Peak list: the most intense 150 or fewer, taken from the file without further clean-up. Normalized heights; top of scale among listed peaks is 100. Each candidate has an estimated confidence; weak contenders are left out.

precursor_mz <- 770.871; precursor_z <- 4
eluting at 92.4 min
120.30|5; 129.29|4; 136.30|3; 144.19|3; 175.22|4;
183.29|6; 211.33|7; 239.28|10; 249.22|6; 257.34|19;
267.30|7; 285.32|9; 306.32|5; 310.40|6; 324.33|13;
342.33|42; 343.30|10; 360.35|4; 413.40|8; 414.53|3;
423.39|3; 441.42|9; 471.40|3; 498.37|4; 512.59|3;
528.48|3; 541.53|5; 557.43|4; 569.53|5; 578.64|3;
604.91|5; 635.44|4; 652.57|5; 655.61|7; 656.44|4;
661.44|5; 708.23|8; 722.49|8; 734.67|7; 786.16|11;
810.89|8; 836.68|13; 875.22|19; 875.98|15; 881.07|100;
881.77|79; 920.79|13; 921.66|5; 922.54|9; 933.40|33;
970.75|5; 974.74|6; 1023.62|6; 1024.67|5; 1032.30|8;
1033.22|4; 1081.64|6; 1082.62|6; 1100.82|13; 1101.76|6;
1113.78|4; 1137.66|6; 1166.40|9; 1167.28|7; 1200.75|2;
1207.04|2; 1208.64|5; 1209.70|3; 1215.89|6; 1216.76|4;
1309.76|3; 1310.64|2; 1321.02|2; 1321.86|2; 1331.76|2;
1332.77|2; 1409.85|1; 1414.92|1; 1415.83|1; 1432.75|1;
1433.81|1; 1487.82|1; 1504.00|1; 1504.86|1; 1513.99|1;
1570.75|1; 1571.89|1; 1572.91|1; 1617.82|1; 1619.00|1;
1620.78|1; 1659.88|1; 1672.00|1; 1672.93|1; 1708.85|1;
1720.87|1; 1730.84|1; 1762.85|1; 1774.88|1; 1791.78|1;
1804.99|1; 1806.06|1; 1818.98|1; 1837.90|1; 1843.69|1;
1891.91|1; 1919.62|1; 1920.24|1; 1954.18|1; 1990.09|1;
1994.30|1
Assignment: (ac)-ELGVPIVMHDYLTGGFTANTSLSHYC(cam)R (confidence 75%); else something else (confidence 25%)
Matched peaks:
* 120.30 = Imm-F
* 136.30 = Imm-Y
* 144.19 = a1
* 175.22 = y1
* 257.34 = a2
* 267.30 = b2-H2O
* 285.32 = b2
* 324.33 = b3-H2O
* 342.33 = b3
* 413.40 = a4
* 423.39 = b4-H2O
* 441.42 = b4
* 498.37 = y3
* 512.59 = y8^2
* 569.53 = y9^2
* 604.91 = y10^2
* 635.44 = y4
* 655.61 = y11^2
* 722.49 = y5
* 786.16 = y14^2
* 810.89 = y21^3
* 836.68 = y15^2
* 875.22 = y23-H2O^3 or y23-NH3^3
* 881.07 = y23^3
* 881.77 = b8
* 922.54 = y7
* 974.74 = y17^2
* 1023.62 = y8
* 1024.67 = y8 isotope
* 1032.30 = y18^2
* 1100.82 = y19^2
* 1137.66 = y9
* 1166.40 = y20^2
* 1208.64 = y10
* 1209.70 = y10 isotope
* 1215.89 = y21^2
* 1309.76 = y11
* 1310.64 = y11 isotope

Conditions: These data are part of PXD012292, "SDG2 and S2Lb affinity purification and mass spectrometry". Sampled organism(s): Arabidopsis thaliana. Conditions of this sample: material: seedlings; time: 10 days old. Protein cleavage by trypsin. Spectra were acquired on Orbitrap Fusion. Low-resolution MS/MS; allow 0.5 m/z on fragment masses.